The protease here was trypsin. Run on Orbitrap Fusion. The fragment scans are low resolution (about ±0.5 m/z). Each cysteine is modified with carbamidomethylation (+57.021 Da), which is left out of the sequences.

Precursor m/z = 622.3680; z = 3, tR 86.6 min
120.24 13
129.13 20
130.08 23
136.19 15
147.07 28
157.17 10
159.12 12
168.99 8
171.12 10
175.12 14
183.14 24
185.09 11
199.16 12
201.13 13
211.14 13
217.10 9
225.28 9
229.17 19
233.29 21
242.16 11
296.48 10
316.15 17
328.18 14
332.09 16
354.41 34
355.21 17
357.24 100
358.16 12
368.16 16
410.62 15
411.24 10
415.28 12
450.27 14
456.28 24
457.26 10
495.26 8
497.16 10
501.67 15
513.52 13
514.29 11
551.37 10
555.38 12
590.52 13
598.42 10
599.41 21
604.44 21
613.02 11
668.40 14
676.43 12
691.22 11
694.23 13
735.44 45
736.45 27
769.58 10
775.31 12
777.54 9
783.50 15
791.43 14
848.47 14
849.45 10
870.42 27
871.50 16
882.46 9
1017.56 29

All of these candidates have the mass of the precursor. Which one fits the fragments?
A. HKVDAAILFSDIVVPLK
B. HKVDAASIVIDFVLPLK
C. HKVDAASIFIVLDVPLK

Candidate A: HKVDAAILFSDIVVPLK. b and y ions matched in the spectrum: 14 for A, 6 for B and 8 for C.

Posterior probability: 0.99
Peak labels: 130.08 is y1-NH3, 147.07 is y1, 183.14 is b3^2, 242.16 is y2-H2O, 357.24 is y3, 358.16 is y3 M+1, 368.16 is b7^2, 456.28 is y4, 457.26 is y4 M+1, 555.38 is y5, 599.41 is b11^2, 668.40 is y6, 735.44 is b7, 736.45 is b7 M+1, 783.50 is y7, 848.47 is b8, 870.42 is y8, 871.50 is y8 M+1, 1017.56 is y9